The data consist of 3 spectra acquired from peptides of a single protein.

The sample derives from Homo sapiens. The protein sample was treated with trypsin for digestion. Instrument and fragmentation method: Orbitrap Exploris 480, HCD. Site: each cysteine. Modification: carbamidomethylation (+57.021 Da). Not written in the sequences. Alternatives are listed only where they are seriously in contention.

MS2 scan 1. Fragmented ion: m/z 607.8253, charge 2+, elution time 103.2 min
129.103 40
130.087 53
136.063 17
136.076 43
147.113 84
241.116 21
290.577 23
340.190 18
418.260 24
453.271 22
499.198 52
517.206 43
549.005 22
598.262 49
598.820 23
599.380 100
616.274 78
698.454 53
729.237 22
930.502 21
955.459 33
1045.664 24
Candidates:
  ESYHVPELIK, 0.99
Fragment ions: 129.103 = y1-H2O, 130.087 = y1-NH3, 136.076 = Imm-Y, 147.113 = y1, 340.190 = int(PEL), 418.260 = y7++, 453.271 = int(PELI), 499.198 = b4-H2O, 517.206 = b4, 598.262 = b5-H2O, 598.820 = precursor-H2O++, 599.380 = y5, 616.274 = b5, 698.454 = y6, 955.459 = b8

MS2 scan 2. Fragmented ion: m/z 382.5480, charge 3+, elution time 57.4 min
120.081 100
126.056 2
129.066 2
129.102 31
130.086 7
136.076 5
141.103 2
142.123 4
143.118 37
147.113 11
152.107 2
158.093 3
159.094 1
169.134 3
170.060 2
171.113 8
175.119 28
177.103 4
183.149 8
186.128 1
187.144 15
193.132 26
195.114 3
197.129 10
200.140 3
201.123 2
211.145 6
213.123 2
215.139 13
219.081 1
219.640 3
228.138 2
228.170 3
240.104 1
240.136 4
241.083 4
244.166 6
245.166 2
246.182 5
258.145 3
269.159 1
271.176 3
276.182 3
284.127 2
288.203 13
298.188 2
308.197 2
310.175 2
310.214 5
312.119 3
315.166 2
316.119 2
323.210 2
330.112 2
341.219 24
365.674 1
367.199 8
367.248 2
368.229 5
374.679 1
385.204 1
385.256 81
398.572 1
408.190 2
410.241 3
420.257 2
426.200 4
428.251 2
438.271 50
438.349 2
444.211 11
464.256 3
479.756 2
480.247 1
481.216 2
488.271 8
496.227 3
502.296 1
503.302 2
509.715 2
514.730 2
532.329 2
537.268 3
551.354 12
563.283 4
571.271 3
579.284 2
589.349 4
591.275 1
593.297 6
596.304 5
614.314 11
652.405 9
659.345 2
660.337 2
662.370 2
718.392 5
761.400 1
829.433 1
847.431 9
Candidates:
  AVKEEGFPIR, 0.99
Fragment ions: 120.081 = Imm-F, 141.103 = b3-H2O++, 143.118 = a2, 158.093 = y1-NH3, 171.113 = b2, 175.119 = y1, 183.149 = int(PI-CO), 193.132 = y3++, 211.145 = int(PI), 228.170 = int(VK), 240.136 = int(KE-H2O), 258.145 = int(KE), 271.176 = y2-NH3, 288.203 = y2, 367.248 = y3-H2O, 368.229 = y3-NH3, 385.256 = y3, 410.241 = b4-H2O, 428.251 = b4, 444.211 = int(KEEG), 479.756 = y8-NH3++, 488.271 = y8++, 532.329 = y4, 589.349 = y5, 596.304 = b6-H2O, 614.314 = b6, 718.392 = y6, 847.431 = y7

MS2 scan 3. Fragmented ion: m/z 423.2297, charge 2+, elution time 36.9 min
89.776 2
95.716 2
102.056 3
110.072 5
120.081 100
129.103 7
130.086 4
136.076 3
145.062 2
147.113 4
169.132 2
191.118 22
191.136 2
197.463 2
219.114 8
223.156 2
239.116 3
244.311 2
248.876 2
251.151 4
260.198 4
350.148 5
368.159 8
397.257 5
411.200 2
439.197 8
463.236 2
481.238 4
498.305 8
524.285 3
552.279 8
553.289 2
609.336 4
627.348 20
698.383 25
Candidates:
  FAETHIK, 0.99
Fragment ions: 102.056 = Imm-E, 110.072 = Imm-H, 120.081 = Imm-F, 129.103 = y1-H2O, 130.086 = y1-NH3, 147.113 = y1, 191.118 = a2, 219.114 = b2, 223.156 = int(HI-CO), 239.116 = int(TH), 251.151 = int(HI), 260.198 = y2, 350.148 = int(ETH-H2O), 368.159 = int(ETH), 397.257 = y3, 439.197 = int(AETH), 498.305 = y4, 609.336 = y5-H2O, 627.348 = y5, 698.383 = y6

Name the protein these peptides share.
Leucine-rich PPR motif-containing protein, mitochondrial (LRPPRC, P42704).

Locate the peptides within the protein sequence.
AVKEEGFPIR (429-438), ESYHVPELIK (631-640), FAETHIK (1092-1098).

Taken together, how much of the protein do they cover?
27 of 1394 residues covered (2%).